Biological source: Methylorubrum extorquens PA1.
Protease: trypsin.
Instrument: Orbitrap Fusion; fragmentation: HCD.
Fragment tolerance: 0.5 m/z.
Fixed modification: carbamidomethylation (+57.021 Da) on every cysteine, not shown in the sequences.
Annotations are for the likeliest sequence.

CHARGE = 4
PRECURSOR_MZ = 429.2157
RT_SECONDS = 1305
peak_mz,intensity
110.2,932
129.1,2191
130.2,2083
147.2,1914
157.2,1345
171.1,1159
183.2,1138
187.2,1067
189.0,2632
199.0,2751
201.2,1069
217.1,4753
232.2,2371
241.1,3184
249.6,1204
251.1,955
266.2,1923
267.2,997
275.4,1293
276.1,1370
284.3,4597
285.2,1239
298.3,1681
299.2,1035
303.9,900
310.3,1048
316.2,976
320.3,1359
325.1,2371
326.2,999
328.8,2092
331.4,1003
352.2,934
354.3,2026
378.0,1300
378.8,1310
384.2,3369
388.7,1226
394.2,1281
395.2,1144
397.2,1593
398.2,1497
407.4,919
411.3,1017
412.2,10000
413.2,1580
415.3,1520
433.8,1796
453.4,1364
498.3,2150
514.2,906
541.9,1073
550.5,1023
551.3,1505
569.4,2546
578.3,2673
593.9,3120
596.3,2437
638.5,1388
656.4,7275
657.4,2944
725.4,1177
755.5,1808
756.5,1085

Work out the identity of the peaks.
b4-H2O (412.2); y6 (656.4); y2 (284.3); y6 isotope (657.4); y5 (569.4); y1-H2O (129.1); y4 (498.3); y1 (147.2); y7 (755.5); y3 (397.2); b4-H2O isotope (413.2); b7-H2O (725.4); y7 isotope (756.5); b2 (187.2); Imm-H (110.2)

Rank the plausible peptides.
EGRSPSESEVSATLHK, 99%